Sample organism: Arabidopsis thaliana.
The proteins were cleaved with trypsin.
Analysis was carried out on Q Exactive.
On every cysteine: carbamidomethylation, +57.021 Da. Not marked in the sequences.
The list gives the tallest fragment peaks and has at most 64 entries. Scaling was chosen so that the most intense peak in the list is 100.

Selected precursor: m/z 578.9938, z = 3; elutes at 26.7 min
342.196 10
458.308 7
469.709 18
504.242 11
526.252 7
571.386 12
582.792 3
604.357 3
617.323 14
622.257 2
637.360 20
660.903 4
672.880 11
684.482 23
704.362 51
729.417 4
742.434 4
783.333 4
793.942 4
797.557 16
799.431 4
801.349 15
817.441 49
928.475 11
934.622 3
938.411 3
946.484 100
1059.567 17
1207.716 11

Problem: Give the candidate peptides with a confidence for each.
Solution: HNYIGSEHLLLGLLR (almost certain, 99%)

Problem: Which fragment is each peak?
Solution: y4+ (458.308) | y5+ (571.386) | y6+ (684.482) | y7+ (797.557) | y8+ (934.622) | y11+ (1207.716) | y11++ (604.357) | y12++ (660.903) | y13++ (742.434) | b7+ (801.349) | b8+ (938.411) | b8++ (469.709) | b9++ (526.252) | b10++ (582.792) | b7-H2O+ (783.333)

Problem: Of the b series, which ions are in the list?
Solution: b7, b8, b9 and b10.